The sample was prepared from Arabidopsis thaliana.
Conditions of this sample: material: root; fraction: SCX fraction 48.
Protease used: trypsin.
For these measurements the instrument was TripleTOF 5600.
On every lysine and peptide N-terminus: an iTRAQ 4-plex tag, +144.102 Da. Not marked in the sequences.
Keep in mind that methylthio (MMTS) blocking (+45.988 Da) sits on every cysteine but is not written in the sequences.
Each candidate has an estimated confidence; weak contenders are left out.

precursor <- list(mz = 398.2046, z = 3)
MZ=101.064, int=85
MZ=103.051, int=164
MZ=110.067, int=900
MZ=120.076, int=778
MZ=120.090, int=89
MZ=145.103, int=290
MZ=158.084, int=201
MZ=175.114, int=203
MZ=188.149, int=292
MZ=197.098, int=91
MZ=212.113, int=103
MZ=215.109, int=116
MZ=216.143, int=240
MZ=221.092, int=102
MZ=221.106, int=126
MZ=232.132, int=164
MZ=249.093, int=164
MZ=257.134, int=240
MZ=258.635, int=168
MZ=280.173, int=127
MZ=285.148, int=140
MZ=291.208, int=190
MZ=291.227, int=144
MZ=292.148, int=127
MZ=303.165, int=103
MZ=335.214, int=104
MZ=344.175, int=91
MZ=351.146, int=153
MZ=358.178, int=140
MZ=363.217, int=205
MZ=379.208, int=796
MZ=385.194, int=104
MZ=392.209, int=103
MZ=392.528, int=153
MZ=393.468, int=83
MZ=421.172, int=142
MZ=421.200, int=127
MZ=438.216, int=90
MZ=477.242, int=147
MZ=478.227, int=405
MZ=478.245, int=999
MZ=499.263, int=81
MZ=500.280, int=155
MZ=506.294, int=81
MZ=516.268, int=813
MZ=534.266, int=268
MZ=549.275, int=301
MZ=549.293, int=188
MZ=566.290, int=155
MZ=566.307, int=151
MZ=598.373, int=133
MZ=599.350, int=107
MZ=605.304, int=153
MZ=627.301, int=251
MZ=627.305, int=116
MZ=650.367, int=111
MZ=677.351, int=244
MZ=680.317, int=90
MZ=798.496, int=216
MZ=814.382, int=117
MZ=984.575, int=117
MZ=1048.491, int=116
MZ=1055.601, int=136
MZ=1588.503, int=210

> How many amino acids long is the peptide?
A total of 9 residues.

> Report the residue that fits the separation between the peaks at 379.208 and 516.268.
Measured gap 137.060 versus residue mass 137.059: a match to histidine (H).

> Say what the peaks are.
y3 (379.208), y4 (516.268), y4++ (258.635), y6++ (358.178), b1 (216.143), b2 (363.217), b3 (478.245), b4 (549.275), b5 (677.351), b6 (814.382), y5-NH3 (627.301), a1 (188.149), a2 (335.214), prec-NH3+++ (392.528)

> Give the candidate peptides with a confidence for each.
1. AFDAQHFGR, very strong, 99%

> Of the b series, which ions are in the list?
b1, b2, b3, b4, b5 and b6.